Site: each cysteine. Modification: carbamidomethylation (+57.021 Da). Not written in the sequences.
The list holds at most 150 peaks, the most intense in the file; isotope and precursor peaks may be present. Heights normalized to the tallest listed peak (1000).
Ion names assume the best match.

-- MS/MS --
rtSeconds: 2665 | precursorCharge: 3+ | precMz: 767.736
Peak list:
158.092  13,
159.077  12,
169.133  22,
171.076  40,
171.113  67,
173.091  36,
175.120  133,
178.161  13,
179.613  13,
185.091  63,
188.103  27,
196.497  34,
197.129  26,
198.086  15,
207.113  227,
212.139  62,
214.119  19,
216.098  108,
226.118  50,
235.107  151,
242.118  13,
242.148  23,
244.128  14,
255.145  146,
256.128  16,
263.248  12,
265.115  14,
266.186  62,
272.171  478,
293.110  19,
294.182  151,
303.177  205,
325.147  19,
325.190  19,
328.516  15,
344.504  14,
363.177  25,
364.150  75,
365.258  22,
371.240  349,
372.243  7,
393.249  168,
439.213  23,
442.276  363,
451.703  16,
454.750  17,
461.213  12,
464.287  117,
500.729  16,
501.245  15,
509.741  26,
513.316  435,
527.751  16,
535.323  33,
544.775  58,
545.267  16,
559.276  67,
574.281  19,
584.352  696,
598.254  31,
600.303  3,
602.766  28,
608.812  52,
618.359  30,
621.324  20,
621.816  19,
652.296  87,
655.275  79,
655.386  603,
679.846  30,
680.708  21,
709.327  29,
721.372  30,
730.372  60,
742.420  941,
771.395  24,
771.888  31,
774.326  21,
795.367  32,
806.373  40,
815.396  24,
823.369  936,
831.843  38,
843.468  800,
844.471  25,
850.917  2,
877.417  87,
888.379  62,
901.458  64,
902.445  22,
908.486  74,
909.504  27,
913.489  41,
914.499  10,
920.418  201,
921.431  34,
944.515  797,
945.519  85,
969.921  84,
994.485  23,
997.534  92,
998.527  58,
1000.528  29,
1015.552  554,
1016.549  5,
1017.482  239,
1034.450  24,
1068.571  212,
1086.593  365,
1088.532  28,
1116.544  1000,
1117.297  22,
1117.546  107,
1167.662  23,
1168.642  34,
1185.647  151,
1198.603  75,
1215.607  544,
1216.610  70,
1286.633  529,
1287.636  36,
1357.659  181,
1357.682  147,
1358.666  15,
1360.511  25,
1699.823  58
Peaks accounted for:
175.120  y1+
272.171  y2+
371.240  y3+
442.276  y4+
513.316  y5+
584.352  y6+
655.386  y7+
742.420  y8+
843.468  y9+
944.515  y10+
1015.552  y11+
1086.593  y12+
1185.647  y13+
216.098  b2+
598.254  b6+
655.275  b7+
823.369  b9+
920.418  b10+
1017.482  b11+
1116.544  b12+
1215.607  b13+
1286.633  b14+
1357.682  b15+
158.092  y1-NH3+
255.145  y2-NH3+
997.534  y11-H2O+
1068.571  y12-H2O+
1167.662  y13-H2O+
1168.642  y13-NH3+
198.086  b2-H2O+
451.703  b10-H2O++
500.729  b11-NH3++
771.395  b17-H2O++
771.888  b17-NH3++
815.396  b18-NH3++
1699.823  b19-H2O+
850.917  b19-NH3++
188.103  a2+
159.077  int SA
169.133  int PV-CO
171.113  int VA
173.091  int AT
197.129  int PV
214.119  int AAA
226.118  int GPA
242.148  int VAA
244.128  int AAT
294.182  int PPV
363.177  int HGPA
393.249  int PPVV
464.287  int PPVVA
535.323  int PPVVAA
372.243  y3+ iso1
844.471  y9+ iso1
945.519  y10+ iso1
1016.549  y11+ iso1
1117.546  b12+ iso1
1216.610  b13+ iso1
1287.636  b14+ iso1
Potential peptides:
- NTSASHGPAPPVVAATTSAAAAVPR (confident, 99%)
PTMs: none | Calculated mass: 2300.1873 Da | Share of listed intensity explained: 81% | Bond coverage: 19 of 24 | Stretches of unproven order: N1-T2, S3-H6, P8-A9

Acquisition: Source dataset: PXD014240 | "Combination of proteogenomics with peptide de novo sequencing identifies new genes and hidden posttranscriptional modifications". Sample: Sordaria macrospora. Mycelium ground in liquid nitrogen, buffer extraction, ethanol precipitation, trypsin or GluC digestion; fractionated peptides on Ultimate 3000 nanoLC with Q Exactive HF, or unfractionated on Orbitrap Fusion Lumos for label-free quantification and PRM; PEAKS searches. Sample details: strain: R19027 (wild type); genotype: wild type; genome: PRJNA391581; material: mycelium; time: 7 days; medium: BMM liquid medium; method: trypsin digestion, pH 8. Proteolysis was carried out with trypsin.